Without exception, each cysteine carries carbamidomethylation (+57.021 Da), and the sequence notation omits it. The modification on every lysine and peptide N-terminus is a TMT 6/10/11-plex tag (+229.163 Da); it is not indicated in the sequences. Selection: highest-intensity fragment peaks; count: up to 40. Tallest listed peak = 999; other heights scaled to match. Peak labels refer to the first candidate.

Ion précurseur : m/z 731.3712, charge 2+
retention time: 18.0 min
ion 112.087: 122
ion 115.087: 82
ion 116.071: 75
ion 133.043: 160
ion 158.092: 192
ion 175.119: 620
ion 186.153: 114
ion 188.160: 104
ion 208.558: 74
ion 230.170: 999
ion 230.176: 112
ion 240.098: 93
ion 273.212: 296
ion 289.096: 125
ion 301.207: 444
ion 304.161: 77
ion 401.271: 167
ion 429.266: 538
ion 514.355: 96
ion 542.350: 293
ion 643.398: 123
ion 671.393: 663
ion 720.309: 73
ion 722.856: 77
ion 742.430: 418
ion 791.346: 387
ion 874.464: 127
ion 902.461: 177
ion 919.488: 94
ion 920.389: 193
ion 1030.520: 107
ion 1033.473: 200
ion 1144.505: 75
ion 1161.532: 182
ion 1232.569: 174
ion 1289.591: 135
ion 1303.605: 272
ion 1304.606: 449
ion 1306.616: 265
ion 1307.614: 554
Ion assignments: 112.087 immonium R-NH3, 133.043 immonium C(cam), 158.092 y1-NH3, 175.119 y1, 230.170 tag ion, 273.212 a1, 289.096 internal CQ, 301.207 b1, 304.161 y2, 401.271 a2, 429.266 b2, 514.355 a3, 542.350 b3, 643.398 a4, 671.393 b4, 720.309 y5, 722.856 precursor-NH3²⁺, 742.430 b5, 791.346 y6, 874.464 a6, 902.461 b6, 920.389 y7, 1030.520 b7, 1033.473 y8, 1144.505 y9-NH3, 1161.532 y9
Match: AQLEACQQER
Probability correct: 0.99
Chemical formula: C56[13C]4H101N18[15N]O21S
Error: +2.3 ppm
Bonds covered: 9 of 9
Source protein: 2'-5'-oligoadenylate synthase 3 (OAS3, Q9Y6K5)
Position in protein: 845-854
Taxon: Homo sapiens

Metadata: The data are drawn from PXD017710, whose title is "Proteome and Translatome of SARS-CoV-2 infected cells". Organism of origin: Homo sapiens. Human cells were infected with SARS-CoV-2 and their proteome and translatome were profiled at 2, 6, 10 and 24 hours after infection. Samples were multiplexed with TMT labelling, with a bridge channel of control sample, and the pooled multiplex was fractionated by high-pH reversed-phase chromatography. Experimental condition: run type: fraction series; material: cells; fraction: 1. Cleavage enzyme: trypsin. Note that the data were acquired on Q Exactive HF with HCD fragmentation.